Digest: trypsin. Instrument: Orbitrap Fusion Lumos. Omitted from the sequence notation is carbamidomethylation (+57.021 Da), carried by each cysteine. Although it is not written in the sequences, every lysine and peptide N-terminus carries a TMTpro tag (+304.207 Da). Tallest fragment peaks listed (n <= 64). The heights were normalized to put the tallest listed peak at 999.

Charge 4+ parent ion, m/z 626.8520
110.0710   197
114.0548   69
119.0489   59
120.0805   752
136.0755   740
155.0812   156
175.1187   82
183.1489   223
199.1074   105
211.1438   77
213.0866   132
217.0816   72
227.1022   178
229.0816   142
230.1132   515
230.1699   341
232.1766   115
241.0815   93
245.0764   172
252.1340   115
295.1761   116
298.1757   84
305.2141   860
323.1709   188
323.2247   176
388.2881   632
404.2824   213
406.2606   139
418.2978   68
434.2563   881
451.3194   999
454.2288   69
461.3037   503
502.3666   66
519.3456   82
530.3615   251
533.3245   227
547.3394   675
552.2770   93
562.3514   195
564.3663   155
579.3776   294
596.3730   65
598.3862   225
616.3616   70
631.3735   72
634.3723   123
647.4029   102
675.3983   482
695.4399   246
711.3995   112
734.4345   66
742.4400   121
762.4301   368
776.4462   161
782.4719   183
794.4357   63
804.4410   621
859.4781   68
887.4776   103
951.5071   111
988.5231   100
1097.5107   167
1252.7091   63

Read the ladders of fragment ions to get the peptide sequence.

The precursor's neutral mass is 2503.379 Da, given m/z 626.8520 and charge 4+.

The y series is read from the C-terminus and starts from water plus a proton (19.018):
y1 451.3194: +432.3016 = K(+304.21)
y2 579.3776: +128.0582 = Q
y3 742.4400: +163.0624 = Y
What remains between the final y ion and the whole peptide (MH+)? 1761.95 = a gap, left open

Here is the b series, read from the N-terminus and starting from a proton (1.007):
b1 434.2563: +433.2490 = E with the terminal +304.21
b2 547.3394: +113.0831 = L/I
b3 675.3983: +128.0589 = Q
b4 804.4410: +129.0427 = E
b5 951.5071: +147.0661 = F

Between the cleavages of b 951.5071 and y 742.4400, by the precursor mass: 811.45 = a gap, left open

These singly charged ions give only part of the sequence: ELQEF(811.45 Da)YQK. L is written for L/I.

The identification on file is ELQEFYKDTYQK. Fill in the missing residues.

YK[+304.2071]DT weighs 811.440, for the gap of 811.45.
Calculated mass 2503.378 Da; observed 2503.379 Da.

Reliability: 99%
Ion assignments: imm(F) at 120.0805 | imm(Y) at 136.0755 | internal DT at 217.0816 | intact tag at 305.2141 | a1 at 406.2606 | b1 at 434.2563 | y1 at 451.3194 | a2 at 519.3456 | b2 at 547.3394 | y2-NH3 at 562.3514 | y2 at 579.3776 | internal YK at 596.3730 | a3 at 647.4029 | b3 at 675.3983 | internal YKD at 711.3995 | y3 at 742.4400 | a4 at 776.4462 | b4 at 804.4410 | b5 at 951.5071